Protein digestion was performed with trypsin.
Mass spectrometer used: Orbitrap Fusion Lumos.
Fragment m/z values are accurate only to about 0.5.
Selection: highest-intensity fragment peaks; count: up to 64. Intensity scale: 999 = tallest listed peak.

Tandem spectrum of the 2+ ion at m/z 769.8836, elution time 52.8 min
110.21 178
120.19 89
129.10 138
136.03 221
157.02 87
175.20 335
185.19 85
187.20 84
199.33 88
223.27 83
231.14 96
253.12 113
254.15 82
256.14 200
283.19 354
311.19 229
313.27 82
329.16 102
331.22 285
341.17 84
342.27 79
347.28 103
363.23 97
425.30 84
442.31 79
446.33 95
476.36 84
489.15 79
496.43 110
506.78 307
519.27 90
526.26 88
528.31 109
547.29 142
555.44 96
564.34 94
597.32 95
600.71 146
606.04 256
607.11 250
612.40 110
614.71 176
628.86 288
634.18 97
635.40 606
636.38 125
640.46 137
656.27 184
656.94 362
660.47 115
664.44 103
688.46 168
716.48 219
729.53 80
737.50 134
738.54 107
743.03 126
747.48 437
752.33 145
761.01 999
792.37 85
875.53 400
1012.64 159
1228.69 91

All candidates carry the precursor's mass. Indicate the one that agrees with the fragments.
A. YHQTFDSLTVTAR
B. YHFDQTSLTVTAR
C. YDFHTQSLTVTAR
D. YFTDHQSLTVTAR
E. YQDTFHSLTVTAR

Selected: D, YFTDHQSLTVTAR. Tally of matched b and y ions: 10 for A, 10 for B, 12 for C, 17 for D and 10 for E.

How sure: 0.99
Fragment assignments: 110.21 [immonium H], 120.19 [immonium F], 175.20 [y1], 283.19 [a2], 311.19 [b2], 347.28 [y3], 446.33 [y4], 506.78 [y9++], 547.29 [y5], 564.34 [y10++], 660.47 [y6], 664.44 [b5], 688.46 [y12++], 729.53 [y7-H2O], 747.48 [y7], 761.01 [p-H2O++], 792.37 [b6], 875.53 [y8], 1012.64 [y9], 1228.69 [y11]